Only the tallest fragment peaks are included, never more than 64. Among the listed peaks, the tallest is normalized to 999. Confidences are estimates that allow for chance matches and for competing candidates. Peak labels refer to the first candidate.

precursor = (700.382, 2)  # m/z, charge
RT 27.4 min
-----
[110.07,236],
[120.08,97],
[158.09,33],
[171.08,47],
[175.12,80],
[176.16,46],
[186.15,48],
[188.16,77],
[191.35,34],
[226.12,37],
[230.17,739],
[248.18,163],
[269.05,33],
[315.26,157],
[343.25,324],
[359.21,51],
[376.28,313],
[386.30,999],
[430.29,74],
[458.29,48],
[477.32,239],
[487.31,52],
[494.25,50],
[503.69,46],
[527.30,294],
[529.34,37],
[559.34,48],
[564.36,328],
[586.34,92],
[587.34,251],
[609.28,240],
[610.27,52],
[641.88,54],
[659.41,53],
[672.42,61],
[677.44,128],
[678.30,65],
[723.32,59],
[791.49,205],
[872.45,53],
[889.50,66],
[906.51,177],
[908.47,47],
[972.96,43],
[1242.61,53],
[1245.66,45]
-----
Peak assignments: [(230.17, "cleaved tag"), (315.26, "a1+"), (343.25, "b1+"), (376.28, "y1+"), (477.32, "y2+"), (494.25, "b2+"), (564.36, "y3+"), (609.28, "b3+"), (677.44, "y4+"), (723.32, "b4+"), (906.51, "y6+")]
Possible sequences:
- (+229.16)-LC(+47.98)DNLSTK(+229.16) 0.90
Modifications: a TMT 6/10/11-plex tag on the N-terminus, trioxidation on C2 and a TMT 6/10/11-plex tag on K8 | Molecular formula: C52[13C]8H104N12[15N]2O21S | Theoretical neutral mass: 1398.7430 Da | Bond coverage: 7 of 7 | Stretches of unproven order: none

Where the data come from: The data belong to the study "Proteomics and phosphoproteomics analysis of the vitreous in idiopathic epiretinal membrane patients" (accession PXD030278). The sample was prepared from Homo sapiens. Recorded for this sample: material: vitreous humor. The proteins were cleaved with trypsin. Instrument: Orbitrap Exploris 480, HCD.